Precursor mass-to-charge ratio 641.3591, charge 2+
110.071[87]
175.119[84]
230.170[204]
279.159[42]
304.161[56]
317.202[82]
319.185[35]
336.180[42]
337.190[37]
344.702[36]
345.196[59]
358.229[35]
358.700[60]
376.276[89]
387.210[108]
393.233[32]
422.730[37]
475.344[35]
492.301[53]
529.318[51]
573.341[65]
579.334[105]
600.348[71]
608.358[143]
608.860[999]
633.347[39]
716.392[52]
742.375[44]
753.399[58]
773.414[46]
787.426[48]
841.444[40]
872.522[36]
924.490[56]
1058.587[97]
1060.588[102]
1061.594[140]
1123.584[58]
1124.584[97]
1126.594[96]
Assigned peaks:
ion	m/z
y1 +R	175.119
y2 +E	304.161
y6	716.392
y6^2+	358.700
y7 +A	787.426
y8 +H	924.490
b1 +(+229.16)-Q	358.229
b4^2+ +HAA	319.185
immonium H	110.071
whole tag	230.170
Interpretation: (+229.16)-QHAAVLEER (very likely)
Formula: C52[13C]4H93N16[15N]O17
Share of listed intensity explained: 20%
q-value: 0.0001
Source protein: Bifunctional 3'-phosphoadenosine 5'-phosphosulfate synthase 2 (Papss2, O88428)
Location: 467-475
Order not shown by the fragments: V5-E7

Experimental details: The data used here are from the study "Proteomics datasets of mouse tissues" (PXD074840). Sample origin: Mus musculus. Digested with trypsin. Setup: Orbitrap Exploris 240, HCD.